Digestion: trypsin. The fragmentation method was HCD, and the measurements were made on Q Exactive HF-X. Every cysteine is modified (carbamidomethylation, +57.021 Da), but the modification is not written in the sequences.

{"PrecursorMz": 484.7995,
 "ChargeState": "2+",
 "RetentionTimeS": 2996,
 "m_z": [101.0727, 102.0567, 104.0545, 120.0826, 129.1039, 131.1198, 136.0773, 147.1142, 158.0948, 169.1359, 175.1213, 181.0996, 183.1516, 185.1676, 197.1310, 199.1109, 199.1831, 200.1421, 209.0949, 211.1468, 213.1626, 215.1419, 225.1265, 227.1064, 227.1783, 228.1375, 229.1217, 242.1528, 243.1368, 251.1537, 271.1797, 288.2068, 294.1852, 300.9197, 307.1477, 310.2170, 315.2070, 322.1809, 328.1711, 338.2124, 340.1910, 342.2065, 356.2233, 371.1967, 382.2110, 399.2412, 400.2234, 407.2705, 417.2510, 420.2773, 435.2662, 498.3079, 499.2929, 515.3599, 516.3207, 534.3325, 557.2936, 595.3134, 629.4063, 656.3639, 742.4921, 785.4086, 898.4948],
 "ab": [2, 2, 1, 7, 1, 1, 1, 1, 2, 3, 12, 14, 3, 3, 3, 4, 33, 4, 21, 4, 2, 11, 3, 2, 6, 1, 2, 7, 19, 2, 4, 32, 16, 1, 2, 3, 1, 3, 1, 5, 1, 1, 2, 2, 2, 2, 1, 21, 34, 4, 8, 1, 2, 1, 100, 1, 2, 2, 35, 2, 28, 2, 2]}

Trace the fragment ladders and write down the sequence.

Neutral precursor mass: 967.584 Da, from m/z 484.7995 at charge 2+.

The y series is read from the C-terminus and starts from water plus a proton (19.018):
y1 175.1213: +156.1035 = R
y2 288.2068: +113.0855 = L/I
y3 417.2510: +129.0442 = E
y4 516.3207: +99.0697 = V
y5 629.4063: +113.0856 = L/I
y6 742.4921: +113.0858 = L/I
MH+ - last y ion: 226.10 = a gap consistent with E + P

b series from the N-terminal end, starting value H+ (1.007):
b2 227.1064: +226.0991 = a gap consistent with E + P
b3 340.1910: +113.0846 = L/I

So far the sequence reads <gap 226.0991>LLVELR, with masses in place of the unread parts. L = Leu or Ile.

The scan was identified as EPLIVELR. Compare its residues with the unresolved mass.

EP weighs 226.095, for the gap of 226.0991.
Its calculated mass is 967.570 Da, and the precursor gives 967.584.

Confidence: firm, 99%
Labelled peaks:
- y1, 175.1213
- y2, 288.2068
- y3, 417.2510
- y4, 516.3207
- y5, 629.4063
- y5^2, 315.2070
- y6, 742.4921
- y7^2, 420.2773
- b2, 227.1064
- b3, 340.1910
- y1-17, 158.0948
- y2-17, 271.1797
- y3-18, 399.2412
- y3-17, 400.2234
- y4-18, 498.3079
- y4-17, 499.2929
- b2-18, 209.0949
- b3-18, 322.1809
- b4-18, 435.2662
- b5-18, 534.3325
- a1, 102.0567
- a2, 199.1109
- int. PL-28, 183.1516
- int. IV-28, 185.1676
- int. LI-28, 199.1831
- int. PL, 211.1468
- int. IV, 213.1626
- int. EL-28, 215.1419
- int. EL-18, 225.1265
- int. LI, 227.1783
- int. VE, 229.1217
- int. EL, 243.1368
- int. IVE, 342.2065